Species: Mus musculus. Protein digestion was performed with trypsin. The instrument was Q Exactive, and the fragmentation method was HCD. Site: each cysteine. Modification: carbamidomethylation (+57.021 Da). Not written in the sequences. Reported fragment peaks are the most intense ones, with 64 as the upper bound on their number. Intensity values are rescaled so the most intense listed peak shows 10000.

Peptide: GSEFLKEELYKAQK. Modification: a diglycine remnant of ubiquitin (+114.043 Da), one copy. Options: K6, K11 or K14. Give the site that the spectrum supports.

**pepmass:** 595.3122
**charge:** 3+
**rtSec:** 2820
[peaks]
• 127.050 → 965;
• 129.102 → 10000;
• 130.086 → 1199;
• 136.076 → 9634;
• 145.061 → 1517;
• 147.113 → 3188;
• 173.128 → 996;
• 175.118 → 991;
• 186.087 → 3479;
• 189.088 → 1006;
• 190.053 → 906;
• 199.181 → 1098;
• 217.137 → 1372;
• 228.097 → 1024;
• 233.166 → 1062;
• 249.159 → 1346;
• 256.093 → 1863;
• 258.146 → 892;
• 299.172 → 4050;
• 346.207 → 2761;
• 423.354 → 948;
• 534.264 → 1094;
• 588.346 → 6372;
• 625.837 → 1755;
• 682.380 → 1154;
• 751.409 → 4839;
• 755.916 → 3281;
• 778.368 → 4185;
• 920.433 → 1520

The ions y1 at 147.113 and y3 at 346.207 fit K11 and not K14. Placement on K11 fits y4 at 588.346, y5 at 751.409 and b8 at 920.433; placement on K6 does not. With the modification at K11, the peptide reads GSEFLKEELYK[GG]AQK.

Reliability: 99%
Ions assigned:
127.050 → b2-H2O
129.102 → y1-H2O
130.086 → y1-NH3
136.076 → imm Y
145.061 → b2
147.113 → y1
256.093 → b3-H2O
258.146 → y2-NH3
346.207 → y3
588.346 → y4
625.837 → y9(2+)
682.380 → y10(2+)
751.409 → y5
755.916 → y11(2+)
920.433 → b8